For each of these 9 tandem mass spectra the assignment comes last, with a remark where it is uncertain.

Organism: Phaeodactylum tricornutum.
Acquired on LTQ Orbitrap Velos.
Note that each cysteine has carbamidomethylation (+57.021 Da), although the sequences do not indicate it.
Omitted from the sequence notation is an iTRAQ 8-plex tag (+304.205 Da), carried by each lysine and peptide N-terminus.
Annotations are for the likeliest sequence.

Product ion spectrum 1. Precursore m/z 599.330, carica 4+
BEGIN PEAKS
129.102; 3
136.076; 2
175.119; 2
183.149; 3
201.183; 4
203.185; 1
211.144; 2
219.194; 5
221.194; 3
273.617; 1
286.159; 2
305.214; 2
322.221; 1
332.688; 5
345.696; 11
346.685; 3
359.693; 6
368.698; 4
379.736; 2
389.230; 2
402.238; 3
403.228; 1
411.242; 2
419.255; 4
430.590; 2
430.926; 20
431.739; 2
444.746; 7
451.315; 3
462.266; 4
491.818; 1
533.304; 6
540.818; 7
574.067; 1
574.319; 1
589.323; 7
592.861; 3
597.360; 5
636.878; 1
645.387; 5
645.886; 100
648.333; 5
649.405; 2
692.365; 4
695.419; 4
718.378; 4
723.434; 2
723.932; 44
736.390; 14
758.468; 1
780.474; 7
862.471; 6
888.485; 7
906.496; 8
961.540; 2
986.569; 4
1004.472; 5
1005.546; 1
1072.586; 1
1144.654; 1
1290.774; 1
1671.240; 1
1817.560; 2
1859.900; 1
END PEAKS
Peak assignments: none made
Assignment: unidentified
Measured neutral mass: 2393.291 Da

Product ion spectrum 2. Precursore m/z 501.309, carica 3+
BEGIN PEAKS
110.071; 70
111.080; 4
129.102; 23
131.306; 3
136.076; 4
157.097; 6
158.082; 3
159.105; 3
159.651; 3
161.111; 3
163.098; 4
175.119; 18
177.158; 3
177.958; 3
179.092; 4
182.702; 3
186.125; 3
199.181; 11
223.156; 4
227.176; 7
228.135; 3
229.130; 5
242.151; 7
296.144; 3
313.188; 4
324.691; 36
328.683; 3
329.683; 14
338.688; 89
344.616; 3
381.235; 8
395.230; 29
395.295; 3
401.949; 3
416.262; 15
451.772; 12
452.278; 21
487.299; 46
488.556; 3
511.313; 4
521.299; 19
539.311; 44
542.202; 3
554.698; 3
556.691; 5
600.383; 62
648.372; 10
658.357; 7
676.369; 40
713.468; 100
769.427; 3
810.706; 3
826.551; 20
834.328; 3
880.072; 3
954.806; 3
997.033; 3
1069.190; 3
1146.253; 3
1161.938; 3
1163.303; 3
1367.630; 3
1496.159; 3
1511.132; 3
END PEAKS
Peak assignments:
mz,ion
175.12,y1 +R
416.26,y4 +GLA
487.30,y5 +A
600.38,y6 +I
713.47,y7 +L
826.55,y8 +I
452.28,b1 +F
539.31,b2 +S
676.37,b3 +H
338.69,b3^2
395.23,b4^2 +I
451.77,b5^2 +L
229.13,y2-NH3
521.30,b2-H2O
658.36,b3-H2O
329.68,b3-H2O^2
511.31,a2
648.37,a3
199.18,internal-IL-CO
227.18,internal-IL
242.15,internal-IAG
313.19,internal-AGLA
110.07,imm H
Assignment: FSHILIAGLAR - secure
Chemical formula: C63[13C]7H116N19[15N]O16 | Matched intensity: 78% | Measured neutral mass: 1500.905 Da

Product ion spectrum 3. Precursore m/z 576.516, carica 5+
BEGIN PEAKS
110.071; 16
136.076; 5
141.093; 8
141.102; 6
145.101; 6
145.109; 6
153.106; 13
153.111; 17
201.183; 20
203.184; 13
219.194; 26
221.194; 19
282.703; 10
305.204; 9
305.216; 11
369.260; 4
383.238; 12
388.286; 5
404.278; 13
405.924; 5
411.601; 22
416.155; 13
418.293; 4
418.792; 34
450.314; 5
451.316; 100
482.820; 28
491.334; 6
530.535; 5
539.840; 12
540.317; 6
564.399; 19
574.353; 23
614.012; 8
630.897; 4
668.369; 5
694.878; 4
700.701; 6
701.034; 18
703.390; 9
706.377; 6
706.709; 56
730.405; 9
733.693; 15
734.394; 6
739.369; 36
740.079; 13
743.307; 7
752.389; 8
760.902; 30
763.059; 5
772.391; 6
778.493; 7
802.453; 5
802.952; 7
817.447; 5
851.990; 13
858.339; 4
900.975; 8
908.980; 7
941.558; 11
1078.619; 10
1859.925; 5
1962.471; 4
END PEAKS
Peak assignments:
mz,ion
451.32,y1 +K
564.40,y2 +L
282.70,y2^2
778.49,y4 +DV
941.56,y5 +Y
1078.62,y6 +H
703.39,y9^2 +NNV
760.90,y10^2 +D
817.45,y11^2 +I
404.28,b1 +V
418.79,b2^2 +K
482.82,b3^2 +Q
539.84,b4^2 +N
900.98,b10^2
701.03,b12^3 +HY
739.37,b13^3 +D
772.39,b14^3 +V
694.88,y9-NH3^2
752.39,y10-NH3^2
908.98,y13-H3PO4^2
574.35,b5-H3PO4^2
630.90,b6-H3PO4^2
802.45,b9-H3PO4^2
851.99,b10-H3PO4^2
416.16,internal-HYD
110.07,imm H
136.08,imm Y
305.22,intact tag
802.95,b9-H3PO4^2+i
Assignment: VKQNS[+79.9663]IDNNVHYDVLK - secure
Chemical formula: C103[13C]21H205N33[15N]3O39P | Matched intensity: 56% | Measured neutral mass: 2877.544 Da

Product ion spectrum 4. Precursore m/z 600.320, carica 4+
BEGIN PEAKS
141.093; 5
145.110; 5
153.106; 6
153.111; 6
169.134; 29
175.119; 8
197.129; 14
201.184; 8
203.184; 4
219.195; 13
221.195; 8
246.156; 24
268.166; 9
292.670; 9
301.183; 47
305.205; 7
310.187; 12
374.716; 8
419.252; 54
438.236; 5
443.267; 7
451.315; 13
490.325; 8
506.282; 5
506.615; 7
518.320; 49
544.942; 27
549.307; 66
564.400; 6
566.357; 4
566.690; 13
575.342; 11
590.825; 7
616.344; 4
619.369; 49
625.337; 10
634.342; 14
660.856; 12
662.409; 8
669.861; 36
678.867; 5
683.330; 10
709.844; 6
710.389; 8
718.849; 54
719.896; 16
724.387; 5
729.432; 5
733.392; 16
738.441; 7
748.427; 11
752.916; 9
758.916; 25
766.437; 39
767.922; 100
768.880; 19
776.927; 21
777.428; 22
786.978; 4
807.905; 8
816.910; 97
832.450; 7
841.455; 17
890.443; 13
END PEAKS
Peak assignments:
mz,ion
175.12,y1 +R
246.16,y2 +A
616.34,y5 +IQE
729.43,y6 +I
443.27,y7^2 +R
549.31,y9^2 +PD
683.33,y11^2 +ST[+79.9663]
718.85,y12^2 +A
816.91,y14^2 +PV
544.94,y14^3
890.44,y15^2 +F
419.25,b1 +N
518.32,b2 +V
619.37,b3 +T
766.44,b4 +F
590.83,y10-H3PO4^2
634.34,y11-H3PO4^2
669.86,y12-H3PO4^2
709.84,y12-H2O^2
767.92,y14-H3PO4^2
807.91,y14-H2O^2
841.46,y15-H3PO4^2
748.43,b4-H2O
490.33,a2
738.44,a4
169.13,internal-PV-CO
197.13,internal-PV
268.17,internal-PVA
Assignment: NVTFPVAST[+79.9663]PDRIIQEAR - probable; alternatively NVTFPVAS[+79.9663]TPDRIIQEAR - outside chance
Chemical formula: C95[13C]7H169N29[15N]O34P | Matched intensity: 66% | Measured neutral mass: 2397.251 Da

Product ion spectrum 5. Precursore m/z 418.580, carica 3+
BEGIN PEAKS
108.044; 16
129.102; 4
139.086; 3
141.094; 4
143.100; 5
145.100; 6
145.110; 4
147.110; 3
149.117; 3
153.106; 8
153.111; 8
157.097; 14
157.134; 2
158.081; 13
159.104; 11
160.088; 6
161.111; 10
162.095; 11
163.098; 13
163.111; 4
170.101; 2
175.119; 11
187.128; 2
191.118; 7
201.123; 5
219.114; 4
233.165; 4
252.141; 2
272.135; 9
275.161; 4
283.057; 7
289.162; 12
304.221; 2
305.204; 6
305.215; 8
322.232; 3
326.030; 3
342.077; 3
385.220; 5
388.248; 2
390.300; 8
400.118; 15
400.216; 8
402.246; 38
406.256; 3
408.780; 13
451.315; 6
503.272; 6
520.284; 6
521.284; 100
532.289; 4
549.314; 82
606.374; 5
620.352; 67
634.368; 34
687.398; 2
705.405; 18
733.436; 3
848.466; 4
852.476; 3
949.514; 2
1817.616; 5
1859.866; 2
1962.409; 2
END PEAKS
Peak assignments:
mz,ion
175.12,y1 +R
289.16,y2 +N
402.25,y3 +L
549.31,y4 +F
275.16,y4^2
620.35,y5 +A
733.44,y6 +I
848.47,y7 +D
406.26,b1 +T
521.28,b2 +D
634.37,b3 +I
705.41,b4 +A
852.48,b5 +F
272.14,y2-NH3
385.22,y3-NH3
532.29,y4-NH3
503.27,b2-H2O
687.40,b4-H2O
606.37,a3
191.12,internal-AF-CO
219.11,internal-AF
305.22,intact tag
Assignment: TDIAFLNR - probable
Chemical formula: C49[13C]7H92N15[15N]O16 | Matched intensity: 62% | Measured neutral mass: 1252.718 Da

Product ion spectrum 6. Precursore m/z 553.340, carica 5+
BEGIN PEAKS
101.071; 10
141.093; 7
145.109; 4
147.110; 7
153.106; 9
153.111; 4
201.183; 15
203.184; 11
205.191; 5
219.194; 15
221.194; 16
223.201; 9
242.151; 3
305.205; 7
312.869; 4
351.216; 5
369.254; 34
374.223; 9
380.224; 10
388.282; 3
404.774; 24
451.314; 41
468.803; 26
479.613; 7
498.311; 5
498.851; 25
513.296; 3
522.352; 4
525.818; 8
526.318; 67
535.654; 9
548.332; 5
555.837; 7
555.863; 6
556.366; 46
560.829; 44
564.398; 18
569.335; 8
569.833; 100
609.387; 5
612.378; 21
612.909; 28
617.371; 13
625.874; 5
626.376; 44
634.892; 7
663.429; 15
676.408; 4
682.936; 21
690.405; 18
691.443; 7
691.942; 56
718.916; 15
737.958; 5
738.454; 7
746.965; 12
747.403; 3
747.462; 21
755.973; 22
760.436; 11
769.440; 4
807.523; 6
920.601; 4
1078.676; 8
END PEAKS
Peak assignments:
mz,ion
451.31,y1 +K
564.40,y2 +L
498.85,y3^2 +K
556.37,y4^2 +D
612.91,y5^2 +L
663.43,y6^2 +T
691.94,y7^2 +G
755.97,y8^2 +Q
369.25,b1^2 +K
404.77,b2^2 +A
468.80,b3^2 +Q
526.32,b4^2 +D
569.83,b5^2 +S
626.38,b6^2 +L
690.41,b7^2 +Q
718.92,b8^2 +G
769.44,b9^2 +T
682.94,y7-H2O^2
746.97,y8-H2O^2
747.46,y8-NH3^2
560.83,b5-H2O^2
617.37,b6-H2O^2
760.44,b9-H2O^2
242.15,internal-LQ
548.33,internal-DK
101.07,imm Q
305.21,intact tag
Assignment: KAQDSLQGTLDKLK with an M+1 precursor - secure
Chemical formula: C94[13C]28H213N31[15N]4O35 | Matched intensity: 73% | Measured neutral mass: 2761.664 Da (M+1 peak)

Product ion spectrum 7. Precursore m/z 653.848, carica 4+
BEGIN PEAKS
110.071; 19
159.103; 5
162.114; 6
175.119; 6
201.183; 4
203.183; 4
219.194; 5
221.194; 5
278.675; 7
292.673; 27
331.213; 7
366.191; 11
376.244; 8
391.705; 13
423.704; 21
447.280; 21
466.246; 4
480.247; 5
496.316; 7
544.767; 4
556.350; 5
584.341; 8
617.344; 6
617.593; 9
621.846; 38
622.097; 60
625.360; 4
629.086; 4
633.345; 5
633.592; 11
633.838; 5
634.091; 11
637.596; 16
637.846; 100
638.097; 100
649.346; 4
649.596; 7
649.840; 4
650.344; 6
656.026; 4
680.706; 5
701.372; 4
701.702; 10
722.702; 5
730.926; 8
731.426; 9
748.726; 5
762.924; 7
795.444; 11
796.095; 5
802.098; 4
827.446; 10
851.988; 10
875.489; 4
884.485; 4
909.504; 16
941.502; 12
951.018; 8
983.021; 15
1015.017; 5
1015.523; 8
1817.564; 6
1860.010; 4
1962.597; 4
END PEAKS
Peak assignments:
mz,ion
175.12,y1 +R
496.32,y5^2
331.21,y5^3
762.92,y10^2
827.45,y11^2 +E
941.50,y13^2 +DL
1015.02,y14^2 +M[+15.9949]
722.70,y15^3 +H
376.24,b1 +A
447.28,b2 +A
584.34,b3 +H
292.67,b3^2
366.19,b4^2 +M[+15.9949]
423.70,b5^2 +D
480.25,b6^2 +L
544.77,b7^2 +E
730.93,y10-CH4SO^2
795.44,y11-CH4SO^2
909.50,y13-CH4SO^2
983.02,y14-CH4SO^2
556.35,a3
637.85,parent-CH4SO^4
649.35,parent-H2O^4
649.60,parent-NH3^4
110.07,imm H
638.10,parent-CH4SO^4+i
649.84,parent-NH3^4+i
731.43,y10-CH4SO^2+i
1015.52,y14^2+i
Assignment: AAHM[+15.9949]DLEGITM[+15.9949]DREVKR - secure
Chemical formula: C95[13C]14H186N32[15N]2O35S2 | Matched intensity: 60% | Measured neutral mass: 2611.363 Da

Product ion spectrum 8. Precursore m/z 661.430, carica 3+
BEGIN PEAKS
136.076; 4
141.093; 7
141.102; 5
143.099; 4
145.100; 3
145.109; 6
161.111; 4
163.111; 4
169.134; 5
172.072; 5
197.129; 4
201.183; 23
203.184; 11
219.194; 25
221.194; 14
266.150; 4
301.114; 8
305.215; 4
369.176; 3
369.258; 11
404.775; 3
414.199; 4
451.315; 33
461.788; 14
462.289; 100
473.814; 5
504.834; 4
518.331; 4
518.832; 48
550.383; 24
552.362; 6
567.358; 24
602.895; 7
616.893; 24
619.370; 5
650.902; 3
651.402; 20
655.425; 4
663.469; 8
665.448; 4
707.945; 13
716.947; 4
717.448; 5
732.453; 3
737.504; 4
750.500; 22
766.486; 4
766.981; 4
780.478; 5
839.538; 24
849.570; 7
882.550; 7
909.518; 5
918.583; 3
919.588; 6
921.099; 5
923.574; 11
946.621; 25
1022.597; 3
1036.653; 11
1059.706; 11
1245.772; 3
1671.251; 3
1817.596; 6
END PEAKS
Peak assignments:
mz,ion
451.32,y1 +K
550.38,y2 +V
663.47,y3 +I
750.50,y4 +S
849.57,y5 +V
946.62,y6 +P
473.81,y6^2
1059.71,y7 +L
1245.77,y9 +AD
737.50,b1 +K
369.26,b1^2
404.78,b2^2 +A
923.57,b3 +D
462.29,b3^2
1036.65,b4 +L
518.83,b4^2
567.36,b5^2 +P
616.89,b6^2 +V
716.95,b8^2 +SI
766.49,b9^2 +V
651.40,b7-H2O^2
707.95,b8-H2O^2
655.43,parent-H2O^3
169.13,internal-PV-CO
197.13,internal-PV
305.22,intact tag
717.45,b8^2+i
766.98,b9^2+i
Assignment: KADLPVSIVK - secure
Chemical formula: C70[13C]21H160N21[15N]3O23 | Matched intensity: 64% | Measured neutral mass: 1981.268 Da

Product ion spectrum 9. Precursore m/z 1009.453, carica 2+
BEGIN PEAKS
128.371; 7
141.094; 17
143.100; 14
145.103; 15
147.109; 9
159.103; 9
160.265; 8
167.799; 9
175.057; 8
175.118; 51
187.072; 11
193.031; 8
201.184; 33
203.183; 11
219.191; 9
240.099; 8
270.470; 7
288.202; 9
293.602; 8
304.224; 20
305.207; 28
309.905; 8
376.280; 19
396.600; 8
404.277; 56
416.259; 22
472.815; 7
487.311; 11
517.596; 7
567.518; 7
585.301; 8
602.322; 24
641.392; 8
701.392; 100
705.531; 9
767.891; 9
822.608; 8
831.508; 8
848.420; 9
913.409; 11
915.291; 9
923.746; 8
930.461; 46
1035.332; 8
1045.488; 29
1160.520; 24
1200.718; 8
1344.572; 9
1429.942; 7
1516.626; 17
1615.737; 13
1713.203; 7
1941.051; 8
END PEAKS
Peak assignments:
mz,ion
175.12,y1 +R
288.20,y2 +I
416.26,y3 +Q
602.32,y5 +GE
701.39,y6 +V
930.46,y8 +ND
1045.49,y9 +D
1160.52,y10 +D
404.28,b1 +V
585.30,y5-NH3
487.31,b2-H2O
376.28,a1
187.07,internal-GE
305.21,intact tag
Assignment: VTAS[+79.9663]DDDNDVGEQIR - probable; alternatively VT[+79.9663]ASDDDNDVGEQIR - outside chance
Chemical formula: C71[13C]7H129N23[15N]O36P | Matched intensity: 53% | Measured neutral mass: 2016.891 Da